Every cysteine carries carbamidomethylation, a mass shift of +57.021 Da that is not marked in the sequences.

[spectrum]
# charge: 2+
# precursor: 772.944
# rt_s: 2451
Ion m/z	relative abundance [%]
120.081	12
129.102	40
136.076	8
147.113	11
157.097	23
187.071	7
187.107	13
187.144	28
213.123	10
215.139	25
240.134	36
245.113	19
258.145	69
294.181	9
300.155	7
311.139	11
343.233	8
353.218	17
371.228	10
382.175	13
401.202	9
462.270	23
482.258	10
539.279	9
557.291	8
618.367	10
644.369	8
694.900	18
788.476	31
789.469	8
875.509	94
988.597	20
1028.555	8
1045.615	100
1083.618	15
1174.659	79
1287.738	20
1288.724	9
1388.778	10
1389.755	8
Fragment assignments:
147.113  y1
294.181  y2
462.270  y4
618.367  y5
788.476  y7
875.509  y8
988.597  y9
1045.615  y10
1174.659  y11
1287.738  y12
644.369  y12++
1388.778  y13
694.900  y13++
157.097  b2
258.145  b3
371.228  b4
557.291  b6
1083.618  b11
240.134  b3-H2O
353.218  b4-H2O
482.258  b5-H2O
539.279  b6-H2O
129.102  a2
343.233  a4
187.071  internal-EG
187.144  internal-TL-CO
215.139  internal-TL
300.155  internal-LEG
401.202  internal-TLEG
120.081  imm F
ID: GVTLEGISGLRPAFK
Confidence in the match: firm
Molecular formula: C70H117N19O20; Explained intensity: 88%; Protein: Acetyl-CoA acetyltransferase (HMP0721_1667, E6MHW2); Residues: 228-242; Species: Pseudoramibacter alactolyticus; Precursor neutral mass: 1543.873 Da; Stretches of unproven order: G1-V2, G9-L10, P12-A13

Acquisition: Species listed for the study: Anaerostipes caccae and Pseudoramibacter alactolyticus. enzyme=trypsin. Setup: Q Exactive, HCD.